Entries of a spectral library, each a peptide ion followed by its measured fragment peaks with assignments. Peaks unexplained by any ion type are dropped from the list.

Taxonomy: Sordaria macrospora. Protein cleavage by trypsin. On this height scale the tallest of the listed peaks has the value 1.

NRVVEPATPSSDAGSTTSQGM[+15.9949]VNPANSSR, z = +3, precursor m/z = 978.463
631.315, Intensität 1.00 y6
867.467, Intensität 0.87 b8
598.330, Intensität 0.59 b5
745.357, Intensität 0.57 y7
1048.481, Intensität 0.46 y10
1263.573, Intensität 0.31 y12
844.427, Intensität 0.24 y8
849.461, Intensität 0.20 b8-H2O
984.485, Intensität 0.19 y10-CH4SO
469.288, Intensität 0.19 b4
766.418, Intensität 0.19 b7
349.183, Intensität 0.17 y3
463.224, Intensität 0.14 y4
1381.654, Intensität 0.13 b14
1324.645, Intensität 0.13 b13
1253.610, Intensität 0.12 b12
387.150, Intensität 0.09 internal-PSSD
1176.540, Intensität 0.08 y11
1364.629, Intensität 0.08 y13
262.150, Intensität 0.08 y2
1112.535, Intensität 0.07 y11-CH4SO
2066.895, Intensität 0.07 y21
1609.705, Intensität 0.06 y16
991.451, Intensität 0.06 y9
839.467, Intensität 0.06 a8
728.328, Intensität 0.06 y7-NH3
1468.680, Intensität 0.05 b15
1138.579, Intensität 0.05 b11
1051.545, Intensität 0.05 b10
1159.501, Intensität 0.05 y11-NH3
1552.698, Intensität 0.05 y15
1670.778, Intensität 0.04 b17
458.187, Intensität 0.04 internal-PSSDA
515.209, Intensität 0.04 internal-PSSDAG
1652.770, Intensität 0.03 b17-H2O
614.287, Intensität 0.03 y6-NH3
271.150, Intensität 0.03 b2
570.331, Intensität 0.03 a5
370.219, Intensität 0.03 b3
534.261, Intensität 0.03 y5
1401.647, Intensität 0.02 y28-NH3^2
1245.553, Intensität 0.02 y12-H2O
441.292, Intensität 0.02 a4
1569.742, Intensität 0.02 b16
P(correct): 0.99

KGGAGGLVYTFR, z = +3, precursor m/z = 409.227
586.298, Intensität 1.00 y4
541.309, Intensität 0.75 b7
136.076, Intensität 0.53 Y immonium
86.095, Intensität 0.51 L/I immonium
423.234, Intensität 0.45 y3
428.225, Intensität 0.29 b6
175.119, Intensität 0.22 y1
513.315, Intensität 0.18 a7
640.378, Intensität 0.17 b8
685.370, Intensität 0.16 y5
143.118, Intensität 0.16 internal-GL-CO
322.188, Intensität 0.13 y2
568.290, Intensität 0.10 y4-H2O
120.081, Intensität 0.10 F immonium
523.298, Intensität 0.09 b7-H2O
612.385, Intensität 0.08 a8
305.160, Intensität 0.07 y2-NH3
569.272, Intensität 0.06 y4-NH3
158.092, Intensität 0.04 y1-NH3
237.123, Intensität 0.04 internal-YT-CO
171.113, Intensität 0.03 internal-GL
112.087, Intensität 0.02 R-NH3 immonium
262.153, Intensität 0.02 b7-H2O^2
293.652, Intensität 0.02 y4^2
406.208, Intensität 0.02 y3-NH3
265.119, Intensität 0.02 internal-YT
P(correct): 0.99

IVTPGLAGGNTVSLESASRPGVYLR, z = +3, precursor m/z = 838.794
1934.006, Intensität 1.00 y19
1862.971, Intensität 0.83 y18
2104.115, Intensität 0.49 y21
2047.097, Intensität 0.21 y20
213.160, Intensität 0.18 b2
185.165, Intensität 0.15 a2
1805.948, Intensität 0.14 y17
268.166, Intensität 0.12 internal-PGL
1434.769, Intensität 0.06 y13
339.203, Intensität 0.06 internal-PGLA
1533.828, Intensität 0.06 y14
314.207, Intensität 0.06 b3
1634.885, Intensität 0.05 y15
704.407, Intensität 0.05 y6
1105.611, Intensität 0.05 y10
256.130, Intensität 0.04 internal-TPG
175.118, Intensität 0.03 y1
201.124, Intensität 0.03 internal-VT
199.107, Intensität 0.02 internal-TP
369.213, Intensität 0.02 internal-TPGL
1151.600, Intensität 0.02 y23^2
422.240, Intensität 0.02 y7-NH3^2
958.995, Intensität 0.02 y19-NH3^2
768.076, Intensität 0.02 y23^3
923.484, Intensität 0.02 y18-NH3^2
833.116, Intensität 0.02 p-NH3^3
1105.582, Intensität 0.01 b23-NH3^2
2087.080, Intensität 0.01 y21-NH3
238.119, Intensität 0.01 internal-TPG-H2O
P(correct): 0.99

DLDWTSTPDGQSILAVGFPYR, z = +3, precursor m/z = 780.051
639.324, Intensität 1.00 y5
809.430, Intensität 0.76 y7
922.514, Intensität 0.60 y8
738.393, Intensität 0.54 y6
582.303, Intensität 0.29 y4
201.123, Intensität 0.26 a2
435.236, Intensität 0.24 y3
344.145, Intensität 0.20 b3
418.208, Intensität 0.17 y3-NH3
398.166, Intensität 0.16 internal-PDGQ
229.117, Intensität 0.13 b2
1122.625, Intensität 0.12 y10
801.340, Intensität 0.10 b7-H2O
631.273, Intensität 0.10 b5
175.119, Intensität 0.08 y1
502.226, Intensität 0.08 a4
530.224, Intensität 0.08 b4
485.200, Intensität 0.08 internal-PDGQS
302.113, Intensität 0.06 internal-DW
1520.787, Intensität 0.05 y14 isotope
213.087, Intensität 0.05 internal-PD
819.346, Intensität 0.04 b7
1519.784, Intensität 0.04 y14
613.260, Intensität 0.03 b5-H2O
1285.524, Intensität 0.03 b12-H2O
270.110, Intensität 0.02 internal-PDG
598.281, Intensität 0.02 internal-PDGQSI
403.160, Intensität 0.02 internal-DWT
261.124, Intensität 0.02 internal-PY
718.304, Intensität 0.01 b6
P(correct): 0.99

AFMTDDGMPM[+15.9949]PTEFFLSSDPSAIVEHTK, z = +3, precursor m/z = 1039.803
981.533, Intensität 1.00 y9
2004.952, Intensität 0.27 y18
1270.626, Intensität 0.26 y12
245.096, Intensität 0.19 internal-PM[+15.9949]
385.219, Intensität 0.12 y3
1183.573, Intensität 0.12 y11
613.326, Intensität 0.12 y5
572.237, Intensität 0.09 internal-PM[+15.9949]PTE
514.259, Intensität 0.08 y4
726.411, Intensität 0.05 y6
720.276, Intensität 0.04 b7-H2O
491.271, Intensität 0.04 y9^2
1096.554, Intensität 0.04 y10
310.140, Intensität 0.03 internal-PTE-H2O
328.150, Intensität 0.03 internal-PTE
463.149, Intensität 0.03 internal-MTDD
738.272, Intensität 0.03 b7
884.481, Intensität 0.03 y8
233.095, Intensität 0.03 internal-MT
851.303, Intensität 0.03 b8-H2O
1125.062, Intensität 0.03 y20^2
350.153, Intensität 0.03 b3
869.317, Intensität 0.02 b8
1253.606, Intensität 0.02 y12-NH3
443.195, Intensität 0.02 internal-PM[+15.9949]PT
451.197, Intensität 0.02 b4
663.247, Intensität 0.02 b6-H2O
P(correct): 0.95